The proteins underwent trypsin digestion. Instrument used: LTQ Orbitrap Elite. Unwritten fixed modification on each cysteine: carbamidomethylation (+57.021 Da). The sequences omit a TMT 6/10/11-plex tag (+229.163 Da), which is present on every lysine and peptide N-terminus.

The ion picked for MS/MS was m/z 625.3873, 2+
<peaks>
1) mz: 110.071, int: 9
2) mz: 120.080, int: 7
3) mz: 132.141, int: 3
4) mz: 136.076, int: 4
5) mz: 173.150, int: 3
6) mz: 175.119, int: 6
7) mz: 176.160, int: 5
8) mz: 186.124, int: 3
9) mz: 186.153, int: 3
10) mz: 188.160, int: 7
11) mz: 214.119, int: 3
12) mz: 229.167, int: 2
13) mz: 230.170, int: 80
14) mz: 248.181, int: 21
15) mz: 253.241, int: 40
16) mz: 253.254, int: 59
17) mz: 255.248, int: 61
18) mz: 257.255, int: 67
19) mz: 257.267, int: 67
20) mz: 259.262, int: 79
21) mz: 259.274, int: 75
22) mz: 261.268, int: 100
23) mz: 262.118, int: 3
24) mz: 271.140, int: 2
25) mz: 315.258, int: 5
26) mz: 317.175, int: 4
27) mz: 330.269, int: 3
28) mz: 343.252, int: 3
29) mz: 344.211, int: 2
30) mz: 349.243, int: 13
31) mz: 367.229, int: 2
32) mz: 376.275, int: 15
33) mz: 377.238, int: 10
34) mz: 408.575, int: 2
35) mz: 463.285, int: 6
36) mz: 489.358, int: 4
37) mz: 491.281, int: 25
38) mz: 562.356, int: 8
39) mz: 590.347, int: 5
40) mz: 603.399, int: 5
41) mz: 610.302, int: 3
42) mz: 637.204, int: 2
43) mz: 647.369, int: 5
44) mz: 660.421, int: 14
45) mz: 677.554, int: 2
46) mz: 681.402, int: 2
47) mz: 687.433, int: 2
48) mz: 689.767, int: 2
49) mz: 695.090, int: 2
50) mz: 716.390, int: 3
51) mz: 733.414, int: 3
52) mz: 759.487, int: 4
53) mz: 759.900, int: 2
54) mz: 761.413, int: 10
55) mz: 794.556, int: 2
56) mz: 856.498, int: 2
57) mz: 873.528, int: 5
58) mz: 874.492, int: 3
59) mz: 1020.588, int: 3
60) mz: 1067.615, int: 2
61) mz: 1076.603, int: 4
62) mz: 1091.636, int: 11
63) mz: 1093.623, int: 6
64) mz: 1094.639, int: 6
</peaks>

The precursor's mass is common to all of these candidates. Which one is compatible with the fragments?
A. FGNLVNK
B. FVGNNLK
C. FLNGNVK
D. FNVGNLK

Candidate D, FNVGNLK.

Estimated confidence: 0.99
Peaks accounted for:
- 376.275: y1
- 489.358: y2
- 603.399: y3
- 660.421: y4
- 759.487: y5
- 873.528: y6
- 377.238: b1
- 491.281: b2
- 590.347: b3
- 647.369: b4
- 761.413: b5
- 874.492: b6
- 856.498: b6-H2O
- 349.243: a1
- 463.285: a2
- 562.356: a3
- 733.414: a5
- 120.080: imm(F)
- 230.170: cleaved tag